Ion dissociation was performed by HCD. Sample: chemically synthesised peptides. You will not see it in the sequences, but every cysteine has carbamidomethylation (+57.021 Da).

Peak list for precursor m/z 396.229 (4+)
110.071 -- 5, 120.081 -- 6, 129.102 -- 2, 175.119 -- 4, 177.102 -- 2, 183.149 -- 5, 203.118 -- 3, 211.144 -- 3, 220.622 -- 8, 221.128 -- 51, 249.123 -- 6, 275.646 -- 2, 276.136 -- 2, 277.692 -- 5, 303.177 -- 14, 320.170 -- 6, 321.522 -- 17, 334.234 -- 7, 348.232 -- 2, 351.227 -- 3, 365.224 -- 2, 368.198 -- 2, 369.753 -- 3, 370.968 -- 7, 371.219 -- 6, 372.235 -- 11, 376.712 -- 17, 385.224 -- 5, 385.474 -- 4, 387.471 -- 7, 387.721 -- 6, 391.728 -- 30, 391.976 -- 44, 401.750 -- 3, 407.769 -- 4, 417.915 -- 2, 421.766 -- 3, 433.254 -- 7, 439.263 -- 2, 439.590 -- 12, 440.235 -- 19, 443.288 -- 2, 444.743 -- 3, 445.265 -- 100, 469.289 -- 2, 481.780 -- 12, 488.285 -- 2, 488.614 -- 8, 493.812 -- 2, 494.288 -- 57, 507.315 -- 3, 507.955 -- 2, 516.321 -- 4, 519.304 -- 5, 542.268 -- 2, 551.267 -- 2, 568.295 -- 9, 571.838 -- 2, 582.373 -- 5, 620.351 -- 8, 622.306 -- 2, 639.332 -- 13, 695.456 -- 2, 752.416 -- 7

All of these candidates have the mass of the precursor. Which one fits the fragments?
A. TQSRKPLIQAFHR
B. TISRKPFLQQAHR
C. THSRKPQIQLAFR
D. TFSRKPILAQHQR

Result: D, TFSRKPILAQHQR.

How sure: 99%
Matched peaks: immonium H = 110.071, immonium F = 120.081, y1 = 175.119, internal PI-CO = 183.149, internal PI = 211.144, y3++ = 220.622, a2 = 221.128, b2 = 249.123, y4-NH3++ = 276.136, y2 = 303.177, y5++ = 320.170, y8+++ = 321.522, y6-NH3++ = 368.198, y12++++ = 370.968, y12++++ iso1 = 371.219, internal SRK = 372.235, y6++ = 376.712, parent-H2O++++ = 391.728, parent-NH3++++ = 391.976, y7++ = 433.254, y3 = 440.235, y11+++ = 445.265, internal SRKP = 469.289, y8++ = 481.780, y12+++ = 494.288, internal FSRK = 519.304, y4-NH3 = 551.267, y4 = 568.295, b10++ = 571.838, b5 = 620.351, y5-NH3 = 622.306, y5 = 639.332, y6 = 752.416